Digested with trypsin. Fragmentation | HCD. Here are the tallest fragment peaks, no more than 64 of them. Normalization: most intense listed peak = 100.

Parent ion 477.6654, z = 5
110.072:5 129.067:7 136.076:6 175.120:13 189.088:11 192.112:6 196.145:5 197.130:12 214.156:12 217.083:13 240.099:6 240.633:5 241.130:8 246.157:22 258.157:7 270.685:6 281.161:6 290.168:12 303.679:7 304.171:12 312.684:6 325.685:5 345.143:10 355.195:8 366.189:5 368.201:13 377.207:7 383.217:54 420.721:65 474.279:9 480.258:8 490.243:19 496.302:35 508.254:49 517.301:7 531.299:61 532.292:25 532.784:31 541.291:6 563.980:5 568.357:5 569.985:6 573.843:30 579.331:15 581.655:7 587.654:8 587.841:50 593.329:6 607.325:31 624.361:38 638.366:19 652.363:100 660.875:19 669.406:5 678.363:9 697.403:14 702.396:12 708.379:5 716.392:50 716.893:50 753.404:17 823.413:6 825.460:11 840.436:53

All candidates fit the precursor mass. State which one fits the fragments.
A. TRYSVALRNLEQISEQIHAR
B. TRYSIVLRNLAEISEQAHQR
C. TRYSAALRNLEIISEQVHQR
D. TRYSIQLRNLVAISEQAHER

TRYSVALRNLEQISEQIHAR, choice A. b and y ions matched: 23 for A, 3 for B, 4 for C and 3 for D.

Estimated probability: 99%
Peak annotations: y1 (175.120), y2 (246.157), y3 (383.217), y3^2 (192.112), y4 (496.302), y5 (624.361), y5^2 (312.684), y6 (753.404), y6^2 (377.207), y7 (840.436), y7^2 (420.721), y9^2 (541.291), y15^3 (593.329), b2 (258.157), b4 (508.254), b5 (607.325), b6 (678.363), b8^2 (474.279), b9^2 (531.299), b10^2 (587.841), b11^2 (652.363), b12^2 (716.392), b15^3 (587.654), y3-17 (366.189), y5-17^2 (304.171), y6-18^2 (368.201), y7-17 (823.413), y9-18^2 (532.292), y9-17^2 (532.784), b2-17 (241.130), b4-18 (490.243), b10-17^2 (579.331), a4 (480.258), internal SE-28 (189.088), internal SE (217.083), internal SEQ (345.143), immonium H (110.072), immonium Y (136.076), b12^2 13C (716.893)